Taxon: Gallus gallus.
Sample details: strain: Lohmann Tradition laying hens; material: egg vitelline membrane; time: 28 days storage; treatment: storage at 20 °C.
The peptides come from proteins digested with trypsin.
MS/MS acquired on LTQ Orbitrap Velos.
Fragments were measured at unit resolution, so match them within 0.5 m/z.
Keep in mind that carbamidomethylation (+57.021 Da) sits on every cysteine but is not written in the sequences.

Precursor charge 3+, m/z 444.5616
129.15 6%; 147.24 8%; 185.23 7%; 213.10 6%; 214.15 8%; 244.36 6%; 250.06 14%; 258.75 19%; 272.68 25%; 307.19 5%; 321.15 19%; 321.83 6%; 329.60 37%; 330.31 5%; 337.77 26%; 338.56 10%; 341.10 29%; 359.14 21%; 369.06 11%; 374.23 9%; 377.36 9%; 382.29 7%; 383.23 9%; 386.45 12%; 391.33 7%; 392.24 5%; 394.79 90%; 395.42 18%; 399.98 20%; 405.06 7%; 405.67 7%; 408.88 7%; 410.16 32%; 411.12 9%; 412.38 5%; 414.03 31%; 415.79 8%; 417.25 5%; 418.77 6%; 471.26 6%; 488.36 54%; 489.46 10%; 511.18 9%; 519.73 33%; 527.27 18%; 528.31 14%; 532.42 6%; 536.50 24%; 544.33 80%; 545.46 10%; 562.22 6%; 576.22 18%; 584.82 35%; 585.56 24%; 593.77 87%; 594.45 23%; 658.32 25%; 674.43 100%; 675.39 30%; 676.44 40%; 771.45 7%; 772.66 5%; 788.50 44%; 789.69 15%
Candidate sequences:
1. KDSNVNWNNLK (confidence 0.99)
Mods: none
Formula: C57H90N18O19
Theoretical neutral mass: 1330.6630 Da
Backbone bonds with an ion: 5 of 10
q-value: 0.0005
Residues the ladder does not order: K1-V5, N9-L10
Fragment matches:
- y1-H2O, 129.15
- y1, 147.24
- b5++, 272.68
- b6++, 329.60
- y5++, 337.77
- y3, 374.23
- y6++, 394.79
- a4, 417.25
- y4, 488.36
- y4 M+1, 489.46
- b5, 544.33
- b5 M+1, 545.46
- b10++, 593.77
- b6, 658.32
- y5, 674.43
- y5 M+1, 675.39
- y6-NH3, 771.45
- y6, 788.50
- y6 M+1, 789.69